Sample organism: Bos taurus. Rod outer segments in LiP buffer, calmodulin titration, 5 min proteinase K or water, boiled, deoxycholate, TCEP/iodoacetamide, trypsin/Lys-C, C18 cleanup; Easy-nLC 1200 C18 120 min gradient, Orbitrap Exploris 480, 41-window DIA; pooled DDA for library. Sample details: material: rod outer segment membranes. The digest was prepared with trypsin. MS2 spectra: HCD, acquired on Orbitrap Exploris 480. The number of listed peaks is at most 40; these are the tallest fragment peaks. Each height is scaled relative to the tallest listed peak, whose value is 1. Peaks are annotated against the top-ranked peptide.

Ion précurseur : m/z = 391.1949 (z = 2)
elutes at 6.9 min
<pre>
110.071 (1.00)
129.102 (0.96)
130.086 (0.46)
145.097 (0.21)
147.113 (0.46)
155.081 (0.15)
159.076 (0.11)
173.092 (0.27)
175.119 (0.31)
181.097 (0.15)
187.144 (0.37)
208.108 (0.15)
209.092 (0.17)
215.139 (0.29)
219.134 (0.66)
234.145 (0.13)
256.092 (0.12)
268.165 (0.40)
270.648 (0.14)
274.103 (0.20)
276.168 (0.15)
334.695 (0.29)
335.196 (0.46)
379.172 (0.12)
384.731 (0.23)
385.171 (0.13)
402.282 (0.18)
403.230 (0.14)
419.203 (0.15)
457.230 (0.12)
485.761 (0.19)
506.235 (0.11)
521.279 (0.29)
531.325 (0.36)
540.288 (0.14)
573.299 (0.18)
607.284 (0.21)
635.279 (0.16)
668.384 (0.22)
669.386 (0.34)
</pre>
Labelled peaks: 147.113 [y1 +K], 234.145 [y2 +S], 573.299 [y7], 209.092 [b2 +[Gln->pyro-Glu]-QP], 635.279 [b8], 129.102 [y1-18], 130.086 [y1-17], 181.097 [a2], 607.284 [a8]
Best match: [Gln->pyro-Glu]-QPGGGPASK
Probability: 90%
Modifications: cyclisation to pyroglutamate on the N-terminus
Formula: C33H52N10O12
Mass error: -1.8 ppm
Explained intensity: 26%
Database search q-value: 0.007
From protein: Rod cGMP-specific 3',5'-cyclic phosphodiesterase subunit alpha (PDE6A, P11541)
Observed mass: 780.375 Da